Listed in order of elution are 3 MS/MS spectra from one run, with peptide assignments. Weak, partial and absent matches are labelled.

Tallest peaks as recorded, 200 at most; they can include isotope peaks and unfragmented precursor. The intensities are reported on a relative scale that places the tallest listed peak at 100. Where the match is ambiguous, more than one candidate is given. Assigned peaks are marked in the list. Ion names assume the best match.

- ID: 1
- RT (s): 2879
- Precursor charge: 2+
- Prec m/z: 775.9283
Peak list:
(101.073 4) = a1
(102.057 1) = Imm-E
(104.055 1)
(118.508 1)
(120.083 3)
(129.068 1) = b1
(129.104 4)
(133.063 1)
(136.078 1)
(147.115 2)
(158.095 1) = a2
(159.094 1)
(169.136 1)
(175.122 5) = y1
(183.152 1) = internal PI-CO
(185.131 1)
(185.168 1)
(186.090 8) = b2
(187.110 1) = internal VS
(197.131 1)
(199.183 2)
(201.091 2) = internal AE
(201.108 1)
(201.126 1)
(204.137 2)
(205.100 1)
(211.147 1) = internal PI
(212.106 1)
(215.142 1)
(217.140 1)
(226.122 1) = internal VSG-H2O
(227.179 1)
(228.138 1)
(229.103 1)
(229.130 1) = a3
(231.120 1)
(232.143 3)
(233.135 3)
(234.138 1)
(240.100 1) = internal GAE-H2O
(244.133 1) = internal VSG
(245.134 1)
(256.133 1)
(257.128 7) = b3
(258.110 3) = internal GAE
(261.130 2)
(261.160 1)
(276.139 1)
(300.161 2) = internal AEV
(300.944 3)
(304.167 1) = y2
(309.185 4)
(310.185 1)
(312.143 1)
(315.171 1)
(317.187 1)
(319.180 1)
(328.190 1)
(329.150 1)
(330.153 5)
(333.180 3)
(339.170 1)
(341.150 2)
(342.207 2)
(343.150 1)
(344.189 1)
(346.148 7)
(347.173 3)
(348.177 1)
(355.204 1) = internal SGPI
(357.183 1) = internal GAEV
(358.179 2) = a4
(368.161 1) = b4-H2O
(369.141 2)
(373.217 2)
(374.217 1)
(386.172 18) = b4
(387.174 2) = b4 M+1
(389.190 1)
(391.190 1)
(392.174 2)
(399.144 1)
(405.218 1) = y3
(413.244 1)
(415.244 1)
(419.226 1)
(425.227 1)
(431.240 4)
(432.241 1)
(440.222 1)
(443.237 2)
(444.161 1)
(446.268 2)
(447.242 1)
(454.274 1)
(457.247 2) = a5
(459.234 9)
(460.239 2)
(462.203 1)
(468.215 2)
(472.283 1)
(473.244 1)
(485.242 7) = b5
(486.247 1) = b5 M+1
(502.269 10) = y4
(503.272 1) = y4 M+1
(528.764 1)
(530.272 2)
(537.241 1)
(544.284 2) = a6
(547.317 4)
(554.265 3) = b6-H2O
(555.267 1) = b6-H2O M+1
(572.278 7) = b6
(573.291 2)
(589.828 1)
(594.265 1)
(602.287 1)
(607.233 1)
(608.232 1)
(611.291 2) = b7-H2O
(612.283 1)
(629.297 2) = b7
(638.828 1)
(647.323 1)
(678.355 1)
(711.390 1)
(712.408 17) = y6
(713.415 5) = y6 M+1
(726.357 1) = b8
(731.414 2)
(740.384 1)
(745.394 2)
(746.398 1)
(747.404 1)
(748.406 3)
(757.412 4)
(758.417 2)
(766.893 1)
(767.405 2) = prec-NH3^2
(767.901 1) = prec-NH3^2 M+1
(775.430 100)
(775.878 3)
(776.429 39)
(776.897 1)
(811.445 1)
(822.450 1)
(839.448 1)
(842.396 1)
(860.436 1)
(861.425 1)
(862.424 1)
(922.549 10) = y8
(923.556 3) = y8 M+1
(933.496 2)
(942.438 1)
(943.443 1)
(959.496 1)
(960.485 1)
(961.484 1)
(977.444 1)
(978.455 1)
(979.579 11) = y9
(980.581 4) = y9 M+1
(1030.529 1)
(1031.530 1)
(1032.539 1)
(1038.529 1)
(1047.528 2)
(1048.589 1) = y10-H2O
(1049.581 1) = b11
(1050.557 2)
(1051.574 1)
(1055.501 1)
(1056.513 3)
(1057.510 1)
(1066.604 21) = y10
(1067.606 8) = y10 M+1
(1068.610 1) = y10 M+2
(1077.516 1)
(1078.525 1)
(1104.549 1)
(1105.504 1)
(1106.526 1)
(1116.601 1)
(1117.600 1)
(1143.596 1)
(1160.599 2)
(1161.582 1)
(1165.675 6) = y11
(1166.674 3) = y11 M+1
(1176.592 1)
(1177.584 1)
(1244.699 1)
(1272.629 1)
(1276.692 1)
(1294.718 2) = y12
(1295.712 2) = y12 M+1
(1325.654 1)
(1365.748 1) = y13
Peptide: (cam)-AGAEVSGPIPLPTER (60%); else something else (40%)

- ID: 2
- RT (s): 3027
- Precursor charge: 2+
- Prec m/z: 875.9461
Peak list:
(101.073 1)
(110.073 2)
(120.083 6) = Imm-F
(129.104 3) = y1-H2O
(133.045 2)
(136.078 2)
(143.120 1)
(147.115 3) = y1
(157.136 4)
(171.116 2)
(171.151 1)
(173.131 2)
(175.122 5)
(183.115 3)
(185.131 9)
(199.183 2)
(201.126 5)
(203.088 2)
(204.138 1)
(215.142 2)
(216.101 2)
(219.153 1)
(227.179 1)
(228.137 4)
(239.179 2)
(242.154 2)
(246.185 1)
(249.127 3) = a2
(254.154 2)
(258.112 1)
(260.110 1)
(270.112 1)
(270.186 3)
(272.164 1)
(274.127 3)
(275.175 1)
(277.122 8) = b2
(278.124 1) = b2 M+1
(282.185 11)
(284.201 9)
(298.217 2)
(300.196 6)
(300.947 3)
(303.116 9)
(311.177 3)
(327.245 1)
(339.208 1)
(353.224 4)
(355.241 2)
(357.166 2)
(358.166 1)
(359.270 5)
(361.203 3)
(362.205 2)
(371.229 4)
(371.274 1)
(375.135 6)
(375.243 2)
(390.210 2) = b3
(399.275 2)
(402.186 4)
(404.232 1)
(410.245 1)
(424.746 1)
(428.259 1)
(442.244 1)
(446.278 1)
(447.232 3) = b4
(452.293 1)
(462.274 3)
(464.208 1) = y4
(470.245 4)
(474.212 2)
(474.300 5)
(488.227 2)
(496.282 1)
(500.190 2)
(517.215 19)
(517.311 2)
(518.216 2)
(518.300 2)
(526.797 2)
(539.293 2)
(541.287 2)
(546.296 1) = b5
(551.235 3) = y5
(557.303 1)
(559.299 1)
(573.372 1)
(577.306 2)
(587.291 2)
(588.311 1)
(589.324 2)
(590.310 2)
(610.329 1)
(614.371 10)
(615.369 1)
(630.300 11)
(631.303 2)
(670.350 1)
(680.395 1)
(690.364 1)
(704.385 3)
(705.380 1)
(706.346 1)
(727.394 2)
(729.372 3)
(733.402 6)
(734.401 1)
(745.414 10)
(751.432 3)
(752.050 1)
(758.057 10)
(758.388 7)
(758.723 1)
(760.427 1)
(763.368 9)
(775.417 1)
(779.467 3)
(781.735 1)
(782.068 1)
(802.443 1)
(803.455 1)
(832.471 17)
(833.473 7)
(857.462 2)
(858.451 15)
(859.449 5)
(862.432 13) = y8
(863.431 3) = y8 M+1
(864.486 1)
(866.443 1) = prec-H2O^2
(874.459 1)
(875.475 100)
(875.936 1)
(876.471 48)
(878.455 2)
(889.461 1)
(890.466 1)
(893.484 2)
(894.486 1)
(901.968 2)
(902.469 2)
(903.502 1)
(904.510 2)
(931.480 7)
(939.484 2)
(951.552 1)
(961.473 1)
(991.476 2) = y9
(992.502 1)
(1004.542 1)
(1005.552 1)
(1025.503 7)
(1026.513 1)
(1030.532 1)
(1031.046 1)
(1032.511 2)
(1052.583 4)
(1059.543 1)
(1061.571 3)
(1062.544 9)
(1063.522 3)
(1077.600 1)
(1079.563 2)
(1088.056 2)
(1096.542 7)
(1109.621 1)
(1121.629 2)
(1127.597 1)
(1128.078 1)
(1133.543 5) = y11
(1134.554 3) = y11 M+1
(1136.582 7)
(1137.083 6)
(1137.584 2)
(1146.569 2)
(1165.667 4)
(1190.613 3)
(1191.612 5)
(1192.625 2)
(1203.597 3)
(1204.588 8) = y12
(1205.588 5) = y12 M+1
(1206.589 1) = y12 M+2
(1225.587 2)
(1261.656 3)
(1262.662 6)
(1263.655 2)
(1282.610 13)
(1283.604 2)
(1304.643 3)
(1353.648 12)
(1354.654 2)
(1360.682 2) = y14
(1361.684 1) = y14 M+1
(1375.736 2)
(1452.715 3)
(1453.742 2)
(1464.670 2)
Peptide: FELGVAAAEPTISSDDK picked at isotope +1 (90%)

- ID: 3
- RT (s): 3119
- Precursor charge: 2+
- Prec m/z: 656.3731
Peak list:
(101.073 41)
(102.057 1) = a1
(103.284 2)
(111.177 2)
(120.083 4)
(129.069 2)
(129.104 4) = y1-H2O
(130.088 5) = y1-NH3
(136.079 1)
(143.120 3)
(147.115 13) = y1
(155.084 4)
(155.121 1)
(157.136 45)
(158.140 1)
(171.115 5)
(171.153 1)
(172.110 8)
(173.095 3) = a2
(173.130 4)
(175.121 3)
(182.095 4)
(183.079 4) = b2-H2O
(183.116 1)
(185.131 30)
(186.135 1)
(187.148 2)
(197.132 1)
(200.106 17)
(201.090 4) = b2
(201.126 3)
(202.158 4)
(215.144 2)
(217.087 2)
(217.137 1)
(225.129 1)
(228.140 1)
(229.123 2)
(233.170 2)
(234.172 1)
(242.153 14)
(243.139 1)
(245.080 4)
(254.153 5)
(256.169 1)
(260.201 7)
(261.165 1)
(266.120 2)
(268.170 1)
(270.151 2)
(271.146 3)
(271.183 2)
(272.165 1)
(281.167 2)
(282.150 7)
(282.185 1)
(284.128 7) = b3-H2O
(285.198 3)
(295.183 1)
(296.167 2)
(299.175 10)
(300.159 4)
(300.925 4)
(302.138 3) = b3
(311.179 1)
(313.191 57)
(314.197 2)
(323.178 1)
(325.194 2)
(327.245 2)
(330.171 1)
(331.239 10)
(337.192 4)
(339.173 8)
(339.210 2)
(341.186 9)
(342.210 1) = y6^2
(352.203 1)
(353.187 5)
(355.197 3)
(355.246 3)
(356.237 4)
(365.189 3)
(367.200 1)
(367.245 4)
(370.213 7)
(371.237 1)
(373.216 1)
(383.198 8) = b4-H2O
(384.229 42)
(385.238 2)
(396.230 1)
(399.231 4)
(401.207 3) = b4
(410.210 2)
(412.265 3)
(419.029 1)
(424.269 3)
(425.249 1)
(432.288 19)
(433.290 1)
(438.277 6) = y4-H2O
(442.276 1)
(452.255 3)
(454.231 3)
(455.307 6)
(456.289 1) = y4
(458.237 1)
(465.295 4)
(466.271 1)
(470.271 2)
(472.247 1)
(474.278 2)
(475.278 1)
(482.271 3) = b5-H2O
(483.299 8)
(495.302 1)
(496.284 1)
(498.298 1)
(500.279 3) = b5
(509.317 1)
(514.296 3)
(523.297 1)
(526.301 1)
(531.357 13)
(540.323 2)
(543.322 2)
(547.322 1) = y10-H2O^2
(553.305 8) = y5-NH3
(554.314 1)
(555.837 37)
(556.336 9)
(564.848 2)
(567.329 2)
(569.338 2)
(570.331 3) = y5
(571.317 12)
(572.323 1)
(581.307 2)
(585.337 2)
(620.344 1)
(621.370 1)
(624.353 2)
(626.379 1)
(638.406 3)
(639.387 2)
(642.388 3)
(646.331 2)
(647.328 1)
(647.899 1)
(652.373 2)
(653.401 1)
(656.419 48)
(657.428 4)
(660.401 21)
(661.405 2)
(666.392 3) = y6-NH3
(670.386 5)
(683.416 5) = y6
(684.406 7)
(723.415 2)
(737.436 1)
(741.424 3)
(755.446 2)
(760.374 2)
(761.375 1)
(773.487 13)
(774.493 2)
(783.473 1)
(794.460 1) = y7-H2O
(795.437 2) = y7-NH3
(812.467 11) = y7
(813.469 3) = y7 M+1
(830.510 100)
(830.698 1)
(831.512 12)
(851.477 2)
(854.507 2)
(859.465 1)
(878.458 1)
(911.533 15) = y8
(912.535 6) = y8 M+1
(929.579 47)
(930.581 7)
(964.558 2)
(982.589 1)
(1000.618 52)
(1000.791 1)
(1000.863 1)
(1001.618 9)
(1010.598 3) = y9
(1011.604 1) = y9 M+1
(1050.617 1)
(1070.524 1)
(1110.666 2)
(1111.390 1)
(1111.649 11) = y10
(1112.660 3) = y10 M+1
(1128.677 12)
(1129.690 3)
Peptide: EATVVELND(-h2o)LVK (35%); else something else (65%)

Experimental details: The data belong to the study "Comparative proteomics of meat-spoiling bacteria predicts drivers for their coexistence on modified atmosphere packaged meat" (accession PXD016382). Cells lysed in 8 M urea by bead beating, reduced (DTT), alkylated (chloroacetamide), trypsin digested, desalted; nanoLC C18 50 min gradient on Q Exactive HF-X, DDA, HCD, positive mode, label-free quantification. Sample details: material: bacterial cells; medium: meat simulation medium; time: exponential growth phase. Proteins were digested with trypsin. The fragmentation method was HCD, and the measurements were made on Q Exactive HF-X.